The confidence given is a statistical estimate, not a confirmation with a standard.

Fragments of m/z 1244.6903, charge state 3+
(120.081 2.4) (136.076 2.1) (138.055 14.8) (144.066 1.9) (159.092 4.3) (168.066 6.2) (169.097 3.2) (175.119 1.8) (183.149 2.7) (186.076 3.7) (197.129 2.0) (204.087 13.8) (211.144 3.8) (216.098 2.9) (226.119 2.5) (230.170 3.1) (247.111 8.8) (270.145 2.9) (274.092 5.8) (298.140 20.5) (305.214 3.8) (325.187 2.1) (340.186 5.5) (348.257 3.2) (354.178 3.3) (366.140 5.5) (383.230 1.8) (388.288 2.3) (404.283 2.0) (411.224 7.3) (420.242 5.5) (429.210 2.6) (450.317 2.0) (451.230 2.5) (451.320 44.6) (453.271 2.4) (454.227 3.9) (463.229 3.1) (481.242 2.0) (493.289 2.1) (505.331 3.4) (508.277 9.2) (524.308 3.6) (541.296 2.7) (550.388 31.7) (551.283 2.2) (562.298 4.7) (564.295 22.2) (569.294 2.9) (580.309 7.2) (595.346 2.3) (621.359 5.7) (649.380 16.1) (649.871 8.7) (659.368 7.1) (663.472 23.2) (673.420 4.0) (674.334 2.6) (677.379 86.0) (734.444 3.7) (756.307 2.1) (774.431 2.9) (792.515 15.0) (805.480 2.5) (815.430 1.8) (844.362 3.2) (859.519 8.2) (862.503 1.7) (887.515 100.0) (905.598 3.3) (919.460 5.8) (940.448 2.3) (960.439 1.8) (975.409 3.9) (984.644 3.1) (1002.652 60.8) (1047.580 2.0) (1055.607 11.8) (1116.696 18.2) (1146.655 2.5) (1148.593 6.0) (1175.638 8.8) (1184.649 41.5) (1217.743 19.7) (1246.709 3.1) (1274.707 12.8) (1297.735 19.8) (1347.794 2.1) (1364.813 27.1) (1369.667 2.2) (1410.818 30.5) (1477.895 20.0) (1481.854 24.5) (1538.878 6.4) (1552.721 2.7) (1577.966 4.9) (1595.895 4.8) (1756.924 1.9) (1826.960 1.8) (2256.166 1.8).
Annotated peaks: Imm-F 120.081 | PA internal 169.097 | IP-CO internal 183.149 | IP internal 211.144 | SQ internal 216.098 | PAE internal 298.140 | cleaved tag 305.214 | NPL internal 325.187 | PLE internal 340.186 | LPAE internal 411.224 | b1 420.242 | y1 451.320 | PLEI internal 453.271 | NPLE internal 454.227 | PLPAE internal 508.277 | PAEIL internal 524.308 | y2 550.388 | b3 564.295 | PAEILA internal 595.346 | PLPAEI internal 621.359 | a4 649.380 | b4-H2O 659.368 | y3 663.472 | b4 677.379 | b5 774.431 | y4 792.515 | a6 859.519 | b6 887.515 | y5 905.598 | y6-H2O 984.644 | y6 1002.652 | b8 1055.607 | y7 1116.696 | b9 1184.649 | y8 1217.743 | y22 2+ 1274.707 | b10 1297.735 | y9-NH3 1347.794 | y9 1364.813 | b11 1410.818 | y10 1477.895 | b12 1481.854 | b13 1538.878 | b14 1595.895 | b16 1826.960
Peptide: [+304.2071]-DGSIPLPAEILAGGC[+57.0215]AGGSQVIFTNPLEIVK[+304.2071] (confidence 99%)
Formula: C155[13C]14H277N37[15N]4O50S
Explained intensity: 78%
Bond coverage: 23 of 30
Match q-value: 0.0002
Source protein: Electrogenic aspartate/glutamate antiporter SLC25A12, mitochondrial (Slc25a12, F1LX07)
Protein positions: 420-450
Species: Rattus norvegicus
Observed mass: 3731.049 Da

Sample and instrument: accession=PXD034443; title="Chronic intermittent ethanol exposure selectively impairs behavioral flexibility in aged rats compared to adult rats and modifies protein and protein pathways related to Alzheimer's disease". Species sampled: Rattus norvegicus. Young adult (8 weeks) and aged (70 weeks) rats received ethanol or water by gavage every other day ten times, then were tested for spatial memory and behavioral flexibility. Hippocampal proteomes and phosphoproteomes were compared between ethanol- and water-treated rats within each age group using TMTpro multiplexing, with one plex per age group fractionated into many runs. Recorded for this sample: material: hippocampus; time: young adult (8 weeks old at start); tmt mix: ethanol gavage and water gavage rats; fraction: 11. The protease used was trypsin. Which instrument? Q Exactive HF.